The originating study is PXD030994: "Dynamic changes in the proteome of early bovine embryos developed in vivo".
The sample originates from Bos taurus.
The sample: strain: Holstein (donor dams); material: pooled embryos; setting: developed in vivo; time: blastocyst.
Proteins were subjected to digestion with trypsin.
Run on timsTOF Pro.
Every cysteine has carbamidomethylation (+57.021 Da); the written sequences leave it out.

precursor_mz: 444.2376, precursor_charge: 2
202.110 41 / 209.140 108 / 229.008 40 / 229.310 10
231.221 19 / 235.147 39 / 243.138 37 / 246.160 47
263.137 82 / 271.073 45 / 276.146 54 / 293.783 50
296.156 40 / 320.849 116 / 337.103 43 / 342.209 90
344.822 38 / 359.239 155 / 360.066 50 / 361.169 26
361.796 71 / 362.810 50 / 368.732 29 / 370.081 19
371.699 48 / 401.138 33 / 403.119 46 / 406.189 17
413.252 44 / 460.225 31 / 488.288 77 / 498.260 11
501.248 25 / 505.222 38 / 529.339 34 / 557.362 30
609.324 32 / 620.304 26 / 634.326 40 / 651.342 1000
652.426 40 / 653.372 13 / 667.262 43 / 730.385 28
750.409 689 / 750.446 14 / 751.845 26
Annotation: 246.160 is y2, 359.239 is y3, 488.288 is y4, 651.342 is y5, 750.409 is y6, 342.209 is y3-NH3, 634.326 is y5-NH3, 209.140 is a2, 263.137 is VY internal
Peptide: HVYEIAR
Estimated confidence: 0.99
Alternative assignments: n/a
Elemental formula: C40H62N12O11 | Calculated mass: 886.4661 Da | Precursor error: -6.1 ppm | Cleavages seen: 5 of 6 | Protein: Large ribosomal subunit protein uL11m (MRPL11, Q2YDI0) | Protein positions: 116-122 | Residues the ladder does not order: A6-R7